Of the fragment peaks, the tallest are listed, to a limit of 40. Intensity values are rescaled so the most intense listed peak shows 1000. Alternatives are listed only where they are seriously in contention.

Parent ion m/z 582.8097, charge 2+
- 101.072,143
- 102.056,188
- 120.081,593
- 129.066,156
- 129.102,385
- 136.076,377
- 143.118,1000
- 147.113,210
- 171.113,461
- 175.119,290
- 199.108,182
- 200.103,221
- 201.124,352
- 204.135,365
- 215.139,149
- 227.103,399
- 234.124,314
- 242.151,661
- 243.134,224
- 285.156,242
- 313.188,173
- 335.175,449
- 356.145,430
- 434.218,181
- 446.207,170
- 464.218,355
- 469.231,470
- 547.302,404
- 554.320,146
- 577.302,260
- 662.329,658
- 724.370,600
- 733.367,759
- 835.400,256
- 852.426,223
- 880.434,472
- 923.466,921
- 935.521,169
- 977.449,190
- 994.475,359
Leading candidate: AGIAQFLEMGK (99%)
Modified residues: none
Precursor mass error: +3.4 ppm
Intensity explained: 42%
Backbone bonds with an ion: 9 of 10
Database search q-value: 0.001
Source protein: LOW QUALITY PROTEIN: transforming growth factor-beta-induced protein ig-h3-like (LOC116308386, A0A6P8JA81)
Protein positions: 377-387
Measured neutral mass: 1163.605 Da
Residues the ladder does not order: A1-G2
Matched peaks: 101.072 is a2, 102.056 is Imm-E, 120.081 is Imm-F, 129.066 is b2, 129.102 is y1-H2O, 147.113 is y1, 204.135 is y2, 242.151 is b3, 313.188 is b4, 335.175 is y3, 446.207 is y4-H2O, 464.218 is y4, 577.302 is y5, 724.370 is y6, 835.400 is y7-NH3, 852.426 is y7, 923.466 is y8

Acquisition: Material from Actinia fragacea was analysed. Conditions of this sample: extract: SDT buffer protein extract, trypsin digest. Enzymatic digestion was performed using trypsin. Note that the data were acquired on Q Exactive HF with HCD fragmentation.